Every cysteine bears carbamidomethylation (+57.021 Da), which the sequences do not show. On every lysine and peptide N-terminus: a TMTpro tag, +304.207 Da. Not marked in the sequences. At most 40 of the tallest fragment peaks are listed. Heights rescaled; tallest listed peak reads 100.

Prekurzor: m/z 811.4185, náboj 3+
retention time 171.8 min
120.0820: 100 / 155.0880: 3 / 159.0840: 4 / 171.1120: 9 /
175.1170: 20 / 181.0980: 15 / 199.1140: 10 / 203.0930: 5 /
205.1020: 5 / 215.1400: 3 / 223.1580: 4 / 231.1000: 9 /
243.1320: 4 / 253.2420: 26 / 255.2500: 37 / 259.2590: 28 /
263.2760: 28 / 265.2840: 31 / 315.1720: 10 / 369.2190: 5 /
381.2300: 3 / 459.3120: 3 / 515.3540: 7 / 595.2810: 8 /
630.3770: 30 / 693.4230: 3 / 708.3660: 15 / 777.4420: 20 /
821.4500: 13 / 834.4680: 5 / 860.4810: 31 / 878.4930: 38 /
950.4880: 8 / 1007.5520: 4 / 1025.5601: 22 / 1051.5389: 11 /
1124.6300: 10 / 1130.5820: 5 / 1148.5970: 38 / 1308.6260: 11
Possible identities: {"PLDFTFVCPTEIIAFSDR": "99%"}
Modified residues: only the fixed ones; Calculated monoisotopic mass: 2431.2418 Da; Mass error: -3.3 ppm; Intensity explained: 62%; Termini: one end was not made by the enzyme
Fragment assignments:
F immonium 120.0820
y1 175.1170
internal EI-CO 215.1400
internal EI 243.1320
b2 515.3540
y5 595.2810
b3 630.3770
y6 708.3660
b4 777.4420
y7 821.4500
b5-H2O 860.4810
b5 878.4930
y8 950.4880
b6-H2O 1007.5520
b6 1025.5601
y9 1051.5389
b7 1124.6300
y10-H2O 1130.5820
y10 1148.5970
y11 1308.6260

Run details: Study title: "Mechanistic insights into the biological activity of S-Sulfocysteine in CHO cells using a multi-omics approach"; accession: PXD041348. Sample: Cricetulus griseus. Recorded for this sample: run type: fraction series; strain: CHO-K1 GS; material: cells; extract: tryptic peptides, high pH reversed-phase fraction; fraction: fraction 3. The digesting enzyme was trypsin. Acquisition was done on timsTOF Pro.